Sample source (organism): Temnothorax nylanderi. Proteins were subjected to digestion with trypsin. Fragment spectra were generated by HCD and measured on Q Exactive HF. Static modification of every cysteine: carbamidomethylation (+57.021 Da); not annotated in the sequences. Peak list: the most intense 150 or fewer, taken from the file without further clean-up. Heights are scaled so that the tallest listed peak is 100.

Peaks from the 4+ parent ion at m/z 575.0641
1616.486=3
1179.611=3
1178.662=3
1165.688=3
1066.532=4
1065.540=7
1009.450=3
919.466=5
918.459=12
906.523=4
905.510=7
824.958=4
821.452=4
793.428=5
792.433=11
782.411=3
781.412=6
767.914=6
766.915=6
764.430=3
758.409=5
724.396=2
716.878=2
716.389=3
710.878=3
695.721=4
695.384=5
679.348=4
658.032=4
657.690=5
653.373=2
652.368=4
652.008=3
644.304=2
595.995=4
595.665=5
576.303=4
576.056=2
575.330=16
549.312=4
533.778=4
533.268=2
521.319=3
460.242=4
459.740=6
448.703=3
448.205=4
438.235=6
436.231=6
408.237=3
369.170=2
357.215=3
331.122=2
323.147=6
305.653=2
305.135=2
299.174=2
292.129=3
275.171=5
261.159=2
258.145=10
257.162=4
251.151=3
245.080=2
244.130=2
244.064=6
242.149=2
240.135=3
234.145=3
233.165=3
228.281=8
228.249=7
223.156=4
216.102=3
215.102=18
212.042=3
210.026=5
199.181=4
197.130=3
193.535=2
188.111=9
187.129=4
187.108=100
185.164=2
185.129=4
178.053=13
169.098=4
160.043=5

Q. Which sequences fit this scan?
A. {"DVIGQHISGVILFHETLYQK": "almost certain, 99%"}

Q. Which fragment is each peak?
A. a2 at 187.108 | a2 isotope at 188.111 | b2 at 215.102 | int HI-CO at 223.156 | int LF-CO at 233.165 | int SGV at 244.130 | int HI at 251.151 | y2-H2O at 257.162 | y2-NH3 at 258.145 | int LF at 261.159 | y2 at 275.171 | int YQ at 292.129 | int IGQ at 299.174 | int GQH at 323.147 | int ISGV at 357.215 | int IGQH at 436.231 | y3 at 438.235 | y7^2 at 459.740 | y7^2 isotope at 460.242 | y8^2 at 533.268 | y15^3 at 595.665 | y15^3 isotope at 595.995 | y5 at 652.368 | y5 isotope at 653.373 | y12^2 at 724.396 | y13^2 at 767.914 | y6 at 781.412 | y6 isotope at 782.411 | y7 at 918.459 | y7 isotope at 919.466 | y8 at 1065.540